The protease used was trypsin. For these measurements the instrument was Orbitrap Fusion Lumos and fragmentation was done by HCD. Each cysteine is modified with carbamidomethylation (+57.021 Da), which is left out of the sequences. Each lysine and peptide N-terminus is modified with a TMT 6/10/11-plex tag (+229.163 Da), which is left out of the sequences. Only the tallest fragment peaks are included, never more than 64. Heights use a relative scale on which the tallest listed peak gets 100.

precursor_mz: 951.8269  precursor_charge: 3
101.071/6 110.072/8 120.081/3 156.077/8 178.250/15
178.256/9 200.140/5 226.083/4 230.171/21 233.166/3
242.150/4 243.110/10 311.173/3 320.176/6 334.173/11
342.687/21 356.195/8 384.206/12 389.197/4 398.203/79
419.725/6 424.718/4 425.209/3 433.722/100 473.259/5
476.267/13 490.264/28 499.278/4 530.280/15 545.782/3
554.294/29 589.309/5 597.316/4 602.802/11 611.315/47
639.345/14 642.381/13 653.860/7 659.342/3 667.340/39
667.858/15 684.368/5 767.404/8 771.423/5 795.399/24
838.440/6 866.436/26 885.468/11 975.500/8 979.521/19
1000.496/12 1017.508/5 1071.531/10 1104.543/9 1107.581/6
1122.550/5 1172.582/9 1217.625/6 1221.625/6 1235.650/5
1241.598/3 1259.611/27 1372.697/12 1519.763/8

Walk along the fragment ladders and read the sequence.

Precursor at m/z 951.8269 and 3+, hence neutral mass 2852.459 Da.

y series, C-terminal end first, starting from the mass of water plus a proton (19.018):
y1 156.077: +137.059 = H
y3 642.381: +486.304 = a gap, perhaps E + K(+229.16)
y4 771.423: +129.042 = E
y5 885.468: +114.045 = N
y6 1000.496: +115.028 = D
y7 1071.531: +71.035 = A
y8 1172.582: +101.051 = T
y9 1259.611: +87.029 = S
y10 1372.697: +113.086 = L/I
y11 1519.763: +147.066 = F
Mass difference, last y ion to MH+: 1333.70 = an unread stretch

Here is the b series, read from the N-terminus and starting from a proton (1.007):
b2 473.259: +472.252 = a gap, perhaps D + Q, or E + N, or G + W, after taking off the terminal +229.16
b3 530.280: +57.021 = G
b4 667.340: +137.060 = H
b5 795.399: +128.059 = Q
b6 866.436: +71.037 = A
b7 979.521: +113.085 = L/I
b8 1107.581: +128.060 = Q
b9 1221.625: +114.044 = N

Joining the ladders at b 1221.625 and y 1519.763: 113.09 = L/I

So far the sequence reads <gap 472.252>GHQALQNLFLSTADNE<gap 486.304>H, with masses in place of the unread parts. Read L as L or I.

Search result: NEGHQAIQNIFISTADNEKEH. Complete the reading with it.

[TMT6plex]-NE accounts for the 472.252 gap (calc. 472.248).
K[TMT6plex]E accounts for the 486.304 gap (calc. 486.300).
Whole peptide: calculated 2852.446 Da, measured 2852.459.

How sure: confident, 99%
Annotated peaks:
156.077	y(1)
642.381	y(3)
771.423	y(4)
885.468	y(5)
1000.496	y(6)
1071.531	y(7)
1172.582	y(8)
1259.611	y(9)
1372.697	y(10)
1519.763	y(11)
473.259	b(2)
530.280	b(3)
667.340	b(4)
334.173	b(4)^2+
795.399	b(5)
398.203	b(5)^2+
866.436	b(6)
433.722	b(6)^2+
979.521	b(7)
490.264	b(7)^2+
1107.581	b(8)
554.294	b(8)^2+
1221.625	b(9)
611.315	b(9)^2+
667.858	b(10)^2+
1241.598	y(9)-H2O
389.197	b(5)-H2O^2+
424.718	b(6)-H2O^2+
425.209	b(6)-NH3^2+
545.782	b(8)-NH3^2+
602.802	b(9)-NH3^2+
659.342	b(10)-NH3^2+
639.345	a(4)
767.404	a(5)
838.440	a(6)
242.150	internal-IQ
243.110	internal-QN
356.195	internal-IQN
101.071	Imm-Q
110.072	Imm-H
120.081	Imm-F
230.171	intact tag